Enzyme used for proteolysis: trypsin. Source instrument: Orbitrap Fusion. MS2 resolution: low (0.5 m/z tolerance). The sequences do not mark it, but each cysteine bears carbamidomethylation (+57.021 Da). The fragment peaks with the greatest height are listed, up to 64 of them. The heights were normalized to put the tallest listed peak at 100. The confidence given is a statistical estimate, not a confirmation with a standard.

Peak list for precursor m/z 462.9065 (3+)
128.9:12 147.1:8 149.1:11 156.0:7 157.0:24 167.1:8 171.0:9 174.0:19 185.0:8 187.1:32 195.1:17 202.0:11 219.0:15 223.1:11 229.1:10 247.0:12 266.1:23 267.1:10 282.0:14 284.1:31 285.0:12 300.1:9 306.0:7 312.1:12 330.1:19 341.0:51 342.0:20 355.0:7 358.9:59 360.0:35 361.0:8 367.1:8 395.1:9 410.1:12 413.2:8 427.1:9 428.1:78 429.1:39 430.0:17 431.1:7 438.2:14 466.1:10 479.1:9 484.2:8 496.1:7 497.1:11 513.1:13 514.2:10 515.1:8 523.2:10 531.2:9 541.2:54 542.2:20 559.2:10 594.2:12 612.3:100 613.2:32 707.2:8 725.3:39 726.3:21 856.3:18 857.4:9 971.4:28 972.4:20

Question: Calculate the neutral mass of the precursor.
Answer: Result 1385.698 Da; calc: (m/z − 1.00728) × 3.

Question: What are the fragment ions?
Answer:
ion	m/z
y1	147.1
y2	284.1
y3	341.0
y3^2	171.0
y4	428.1
y5	541.2
y6	612.3
y7	725.3
y8	856.3
y9	971.4
b2	202.0
b5	531.2
y4-18	410.1
y5-18	523.2
y6-18	594.2
y7-18	707.2
b2-17	185.0
b5-18	513.1
a2	174.0
y2-18 or b5^2	266.1
y5 13C	542.2
y6 13C	613.2
y7 13C	726.3
y8 13C	857.4
y9 13C	972.4

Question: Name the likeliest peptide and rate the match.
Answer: NSTIDMLALSGHK
Match confidence: very strong

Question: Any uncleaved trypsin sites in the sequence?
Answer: Zero.

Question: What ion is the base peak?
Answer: The peak at m/z 612.3 is the ion y6, which here means the last 6 residues (ALSGHK), charge 1+.

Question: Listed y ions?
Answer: y1, y2, y3, y4, y5, y6, y7, y8 and y9.

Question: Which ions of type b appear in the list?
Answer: b2 and b5.